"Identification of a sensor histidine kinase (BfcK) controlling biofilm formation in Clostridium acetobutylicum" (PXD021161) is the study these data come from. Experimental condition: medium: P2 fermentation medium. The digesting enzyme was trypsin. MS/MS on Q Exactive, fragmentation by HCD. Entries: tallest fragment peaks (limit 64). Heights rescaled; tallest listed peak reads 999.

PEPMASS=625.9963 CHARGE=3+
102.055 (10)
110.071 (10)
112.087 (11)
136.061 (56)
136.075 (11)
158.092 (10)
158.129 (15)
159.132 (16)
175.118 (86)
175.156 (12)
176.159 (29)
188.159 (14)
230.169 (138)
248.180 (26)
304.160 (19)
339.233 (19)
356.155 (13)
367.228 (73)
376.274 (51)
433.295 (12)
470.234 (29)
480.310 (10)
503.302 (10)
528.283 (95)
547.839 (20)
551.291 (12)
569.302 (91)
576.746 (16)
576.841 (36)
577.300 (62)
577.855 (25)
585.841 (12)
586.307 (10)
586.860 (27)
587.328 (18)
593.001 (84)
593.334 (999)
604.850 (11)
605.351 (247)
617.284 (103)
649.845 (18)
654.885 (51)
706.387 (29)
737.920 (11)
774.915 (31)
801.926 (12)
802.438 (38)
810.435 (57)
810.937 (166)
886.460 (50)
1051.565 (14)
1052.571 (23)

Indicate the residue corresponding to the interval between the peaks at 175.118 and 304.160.
The peaks are 129.042 apart, matching glutamate (E) with residue mass 129.043.

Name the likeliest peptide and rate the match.
#1 [TMT6plex]-HIQK[TMT6plex]EDVPS[Phospho]ER | 99%

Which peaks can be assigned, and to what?
175.118 (y1), 304.160 (y2), 367.228 (b1), 480.310 (b2), 547.839 (b5²⁺), 605.351 (b6²⁺), 654.885 (b7²⁺), 158.092 (y1-NH3), 470.234 (y4-H3PO4), 569.302 (y5-H3PO4), 649.845 (y9-H3PO4²⁺), 706.387 (y10-H3PO4²⁺), 737.920 (b9-H3PO4²⁺), 802.438 (b10-H3PO4²⁺), 339.233 (a1), 593.334 (precursor-H3PO4³⁺), 102.055 (imm. E), 110.071 (imm. H), 112.087 (imm. R-NH3), 230.169 (whole tag)

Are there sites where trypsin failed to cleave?
1 in total, after K4.

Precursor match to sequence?
From the calculated m/z, 625.9959, an error of +0.7 ppm follows.

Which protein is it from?
Alpha-S1-casein (CSN1S1, P02662, Bos taurus), residues 95 to 105.